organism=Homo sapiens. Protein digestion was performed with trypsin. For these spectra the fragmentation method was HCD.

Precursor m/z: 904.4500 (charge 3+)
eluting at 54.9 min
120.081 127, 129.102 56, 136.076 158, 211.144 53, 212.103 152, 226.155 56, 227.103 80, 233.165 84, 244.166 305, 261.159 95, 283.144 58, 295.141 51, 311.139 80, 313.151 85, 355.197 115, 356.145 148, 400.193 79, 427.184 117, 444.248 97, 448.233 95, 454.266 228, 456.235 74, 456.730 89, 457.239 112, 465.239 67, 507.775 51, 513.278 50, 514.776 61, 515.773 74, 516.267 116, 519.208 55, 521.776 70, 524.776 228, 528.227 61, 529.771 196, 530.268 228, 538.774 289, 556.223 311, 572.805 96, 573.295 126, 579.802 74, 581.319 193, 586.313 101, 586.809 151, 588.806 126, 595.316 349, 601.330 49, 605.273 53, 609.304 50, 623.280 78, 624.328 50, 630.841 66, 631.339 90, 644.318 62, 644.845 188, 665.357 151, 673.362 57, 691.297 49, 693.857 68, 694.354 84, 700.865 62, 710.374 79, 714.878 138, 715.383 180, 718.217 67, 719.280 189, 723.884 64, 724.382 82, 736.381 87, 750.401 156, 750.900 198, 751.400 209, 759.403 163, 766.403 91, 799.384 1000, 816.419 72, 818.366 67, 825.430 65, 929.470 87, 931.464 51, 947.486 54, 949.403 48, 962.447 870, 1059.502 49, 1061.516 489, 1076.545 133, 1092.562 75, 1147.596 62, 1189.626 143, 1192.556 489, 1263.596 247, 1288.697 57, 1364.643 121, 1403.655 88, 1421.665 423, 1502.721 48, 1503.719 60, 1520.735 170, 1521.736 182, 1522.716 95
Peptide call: (+42.01)-LGKDPNTYFIVGTAMVYPEEAEPK (probable); LGK(+42.01)DPNTYFIVGTAMVYPEEAEPK (unlikely)
These differ only in where the modification sits.
Chemical formula: C124H187N27O39S; Mass error: +3.0 ppm; Share of listed intensity explained: 45%; From protein: DNA damage-binding protein 1 (DDB1, Q16531); Position in protein: 821-844; Order taken from the database: L1-Y8, F9-I10, P18-E19, A21-E22, P23-K24
Fragment assignments for the first candidate: {"799.384": "y7+", "962.447": "y8+", "1061.516": "y9+", "1192.556": "y10+", "1421.665": "y13+", "556.223": "int. PEEAE", "244.166": "y2+", "1263.596": "y11+", "1521.736": "y14+ iso1", "1520.735": "y14+", "136.076": "Imm-Y", "356.145": "int. PEE", "120.081": "Imm-F", "573.295": "y5+", "1364.643": "y12+", "427.184": "int. PEEA", "355.197": "y3-H2O+", "444.248": "y4+", "1403.655": "y13-H2O+", "313.151": "int. PNT", "400.193": "y7++", "623.280": "int. PNTYF", "1503.719": "y14-NH3+", "226.155": "y2-H2O+", "129.102": "y1-H2O+", "519.208": "int. YPEE", "295.141": "int. PNT-H2O", "931.464": "b8+", "1502.721": "y14-H2O+"}